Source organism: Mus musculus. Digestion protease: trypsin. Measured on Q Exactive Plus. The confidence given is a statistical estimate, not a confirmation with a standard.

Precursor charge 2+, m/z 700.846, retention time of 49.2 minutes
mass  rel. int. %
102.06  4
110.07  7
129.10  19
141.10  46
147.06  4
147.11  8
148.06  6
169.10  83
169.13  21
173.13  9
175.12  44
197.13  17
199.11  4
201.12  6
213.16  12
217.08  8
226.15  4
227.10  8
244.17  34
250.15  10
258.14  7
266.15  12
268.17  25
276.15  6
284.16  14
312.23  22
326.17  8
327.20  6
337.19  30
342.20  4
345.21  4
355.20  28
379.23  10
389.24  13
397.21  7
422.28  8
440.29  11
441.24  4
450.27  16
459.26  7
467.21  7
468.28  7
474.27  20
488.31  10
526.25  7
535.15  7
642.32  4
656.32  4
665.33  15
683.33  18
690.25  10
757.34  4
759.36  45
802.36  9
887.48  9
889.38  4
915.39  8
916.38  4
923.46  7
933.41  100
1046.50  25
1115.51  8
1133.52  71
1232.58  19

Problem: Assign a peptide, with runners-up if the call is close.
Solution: APVSIC(pam)GGGENTPK - 0.90

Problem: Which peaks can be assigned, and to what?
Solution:
  933.41 y9
  169.10 b2
  1133.52 y11
  141.10 a2
  759.36 y8
  244.17 y2
  337.19 b4-H2O
  355.20 b4
  268.17 b3
  1046.50 y10
  169.13 internal-PV-CO
  129.10 y1-H2O
  1232.58 y12
  197.13 internal-PV
  450.27 b5-H2O
  665.33 y13(2+)
  284.16 internal-PVS
  266.15 internal-PVS-H2O
  440.29 a5
  250.15 b3-H2O
  173.13 internal-SI-CO
  1115.51 y11-H2O
  147.11 y1
  915.39 y9-H2O
  459.26 y4
  468.28 b5
  467.21 y9(2+)
  327.20 y3-H2O
  201.12 internal-SI
  345.21 y3
  916.38 y9-NH3
  656.32 y13-H2O(2+)
  102.06 imm(E)
  226.15 y2-H2O
  199.11 internal-TP
  642.32 b6